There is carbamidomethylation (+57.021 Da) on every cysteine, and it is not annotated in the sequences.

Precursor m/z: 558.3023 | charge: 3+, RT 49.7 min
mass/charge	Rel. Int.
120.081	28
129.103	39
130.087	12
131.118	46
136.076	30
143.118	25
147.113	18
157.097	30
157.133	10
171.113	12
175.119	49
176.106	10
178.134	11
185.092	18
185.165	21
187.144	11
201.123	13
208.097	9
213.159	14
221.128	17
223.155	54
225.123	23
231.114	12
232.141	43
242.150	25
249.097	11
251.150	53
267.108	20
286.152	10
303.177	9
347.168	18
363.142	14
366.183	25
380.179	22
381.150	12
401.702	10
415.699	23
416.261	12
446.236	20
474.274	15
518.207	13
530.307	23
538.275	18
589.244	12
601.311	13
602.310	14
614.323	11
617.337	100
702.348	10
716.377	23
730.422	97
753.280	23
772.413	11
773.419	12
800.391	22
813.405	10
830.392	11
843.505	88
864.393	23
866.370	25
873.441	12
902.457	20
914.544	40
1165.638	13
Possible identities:
1. LQHENHALLSNIQR: 0.99
Modified residues: none
Formula: C71H117N25O22
Theoretical neutral mass: 1671.8805 Da
Precursor error: +2.7 ppm
Explained intensity: 40%
Species: Homo sapiens
Measured neutral mass: 1671.885 Da
Peak assignments:
| m/z | ion |
|---|---|
| 175.12 | y(1) |
| 225.12 | b(2)-NH3 |
| 242.15 | b(2) |
| 286.15 | y(2)-NH3 |
| 303.18 | y(2) |
| 363.14 | internal HEN-H2O |
| 380.18 | b(6)++ |
| 381.15 | internal HEN |
| 415.70 | b(7)++ |
| 416.26 | y(3) |
| 518.21 | internal HENH |
| 530.31 | y(4) |
| 617.34 | y(5) |
| 716.38 | y(12)++ |
| 730.42 | y(6) |
| 830.39 | b(7) |
| 843.51 | y(7) |
| 914.54 | y(8) |
| 1165.64 | y(10) |

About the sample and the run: The material is from Homo sapiens. Experimental condition: material: cell line; strain: OVCAR5. Proteins were subjected to digestion with trypsin. Fragmentation was done with HCD.